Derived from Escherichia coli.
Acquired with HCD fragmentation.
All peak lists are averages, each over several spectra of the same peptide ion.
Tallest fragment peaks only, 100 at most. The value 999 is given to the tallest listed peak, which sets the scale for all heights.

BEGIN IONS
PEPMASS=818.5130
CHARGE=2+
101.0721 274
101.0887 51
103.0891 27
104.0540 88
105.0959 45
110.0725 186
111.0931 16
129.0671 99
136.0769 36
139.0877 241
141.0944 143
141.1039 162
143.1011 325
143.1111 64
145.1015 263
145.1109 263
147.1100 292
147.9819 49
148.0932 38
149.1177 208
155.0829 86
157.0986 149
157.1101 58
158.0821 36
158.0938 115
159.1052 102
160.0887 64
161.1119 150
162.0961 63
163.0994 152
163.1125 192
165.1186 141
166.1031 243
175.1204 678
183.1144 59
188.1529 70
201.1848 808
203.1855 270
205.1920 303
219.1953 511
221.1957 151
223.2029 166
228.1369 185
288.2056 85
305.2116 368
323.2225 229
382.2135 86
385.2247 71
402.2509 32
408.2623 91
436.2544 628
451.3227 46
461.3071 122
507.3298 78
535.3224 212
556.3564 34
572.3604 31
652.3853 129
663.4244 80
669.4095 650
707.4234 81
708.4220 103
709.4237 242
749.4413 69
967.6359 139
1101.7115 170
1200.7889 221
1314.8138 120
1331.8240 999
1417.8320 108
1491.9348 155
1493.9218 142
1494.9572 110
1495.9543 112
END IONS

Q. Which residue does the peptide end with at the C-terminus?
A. Arginine (R).

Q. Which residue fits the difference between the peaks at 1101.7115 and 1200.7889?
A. It works out to 99.0774, which fits valine (V) (residue mass 99.0684).

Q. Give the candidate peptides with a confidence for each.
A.
* (itraq8)-MVK(itraq8)PGINLR	0.99

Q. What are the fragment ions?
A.
imm(M)	104.0540
y1-H2O	157.1101
y1-NH3	158.0938
y1	175.1204
y2	288.2056
whole tag	305.2116
PGIN internal	382.2135
y3-NH3	385.2247
y3	402.2509
a1	408.2623
b1	436.2544
a2	507.3298
b2	535.3224
y5	572.3604
y6-NH3	652.3853
y6	669.4095
b3	967.6359
y7	1101.7115
y8	1200.7889
b7-NH3	1331.8240

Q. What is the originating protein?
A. Methionine aminopeptidase (map, P0AE18), residues 139 to 147.

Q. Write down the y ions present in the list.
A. y1, y2, y3, y5, y6, y7 and y8.

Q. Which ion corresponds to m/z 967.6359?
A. Ion: b3. m/z: 967.6359. Corresponds to the first 3 residues (MVK), charge 1+.

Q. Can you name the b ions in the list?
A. b1, b2 and b3.